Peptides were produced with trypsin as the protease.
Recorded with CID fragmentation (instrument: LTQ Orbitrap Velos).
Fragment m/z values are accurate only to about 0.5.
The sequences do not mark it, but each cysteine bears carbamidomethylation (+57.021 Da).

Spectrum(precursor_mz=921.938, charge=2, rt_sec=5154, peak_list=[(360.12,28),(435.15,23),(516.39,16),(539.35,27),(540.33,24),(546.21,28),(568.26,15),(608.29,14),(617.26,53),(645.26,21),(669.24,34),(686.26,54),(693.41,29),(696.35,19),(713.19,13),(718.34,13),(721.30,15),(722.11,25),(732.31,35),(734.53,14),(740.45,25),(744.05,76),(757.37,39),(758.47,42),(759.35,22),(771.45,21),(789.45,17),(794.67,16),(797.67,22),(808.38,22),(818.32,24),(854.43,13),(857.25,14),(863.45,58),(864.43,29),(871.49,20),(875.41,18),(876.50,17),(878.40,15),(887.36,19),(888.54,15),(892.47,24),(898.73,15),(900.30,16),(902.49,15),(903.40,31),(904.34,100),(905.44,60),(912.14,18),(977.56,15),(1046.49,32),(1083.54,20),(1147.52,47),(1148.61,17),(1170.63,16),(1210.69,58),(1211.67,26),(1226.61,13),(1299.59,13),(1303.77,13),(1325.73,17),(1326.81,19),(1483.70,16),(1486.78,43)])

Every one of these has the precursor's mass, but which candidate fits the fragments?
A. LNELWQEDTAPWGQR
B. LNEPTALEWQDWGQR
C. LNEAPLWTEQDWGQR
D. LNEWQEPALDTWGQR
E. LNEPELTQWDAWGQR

Candidate E, LNEPELTQWDAWGQR. Matched b and y ions per candidate: 6 for A, 8 for B, 7 for C, 7 for D and 13 for E.

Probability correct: 99%
Assigned peaks: 360.12 [y_3]; 546.21 [y_4]; 617.26 [y_5]; 732.31 [y_6]; 1046.49 [y_8]; 1147.52 [y_9]; 1486.78 [y_12]; 744.05 [y_12 2+]; 808.38 [y_13 2+]; 696.35 [b_6]; 1226.61 [b_10]; 1483.70 [b_12]; 1083.54 [a_9]; 1148.61 [y_9 isotope]